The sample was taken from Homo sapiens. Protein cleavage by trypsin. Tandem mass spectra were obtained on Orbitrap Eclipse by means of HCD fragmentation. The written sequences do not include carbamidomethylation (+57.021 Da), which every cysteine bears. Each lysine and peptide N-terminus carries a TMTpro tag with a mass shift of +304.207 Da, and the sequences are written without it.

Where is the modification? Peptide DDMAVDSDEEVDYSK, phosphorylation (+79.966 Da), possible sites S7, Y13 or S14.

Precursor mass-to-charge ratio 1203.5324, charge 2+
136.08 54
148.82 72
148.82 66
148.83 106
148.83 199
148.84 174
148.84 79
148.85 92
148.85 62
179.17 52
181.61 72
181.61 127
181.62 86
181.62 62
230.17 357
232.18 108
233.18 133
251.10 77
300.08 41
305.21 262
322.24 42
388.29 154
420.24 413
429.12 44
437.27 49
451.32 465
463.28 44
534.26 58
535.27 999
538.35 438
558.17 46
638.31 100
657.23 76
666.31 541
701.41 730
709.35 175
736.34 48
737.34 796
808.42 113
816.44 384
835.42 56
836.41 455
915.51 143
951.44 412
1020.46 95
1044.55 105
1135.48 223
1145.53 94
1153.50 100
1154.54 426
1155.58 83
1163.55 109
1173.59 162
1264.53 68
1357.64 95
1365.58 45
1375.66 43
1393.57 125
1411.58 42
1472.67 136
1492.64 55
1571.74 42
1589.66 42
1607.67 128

The modification resides on S7; written in full, DDMAVDS(ph)DEEVDYSK. Supporting ion data: y3 at 701.41, y4 at 816.44 and y7 at 1173.59. Fit: S7, not Y13. The assignment to S7 agrees with y2 at 538.35, y3 at 701.41 and y4 at 816.44, while the assignment to S14 does not.

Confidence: near certain, 99%
Marked peaks: 136.08 imm. Y, 251.10 int YS, 305.21 intact tag, 420.24 b1, 451.32 y1, 535.27 b2, 538.35 y2, 638.31 a3, 666.31 b3, 701.41 y3, 709.35 a4, 737.34 b4, 808.42 a5, 816.44 y4, 836.41 b5, 915.51 y5, 951.44 b6, 1020.46 b7-H3PO4, 1044.55 y6, 1135.48 b8-H3PO4, 1154.54 precursor-H3PO4++, 1155.58 y7-H2O, 1173.59 y7, 1264.53 b9-H3PO4, 1357.64 y9-H3PO4, 1393.57 b10-H3PO4, 1472.67 y10-H3PO4, 1492.64 b11-H3PO4, 1571.74 y11-H3PO4, 1607.67 b12-H3PO4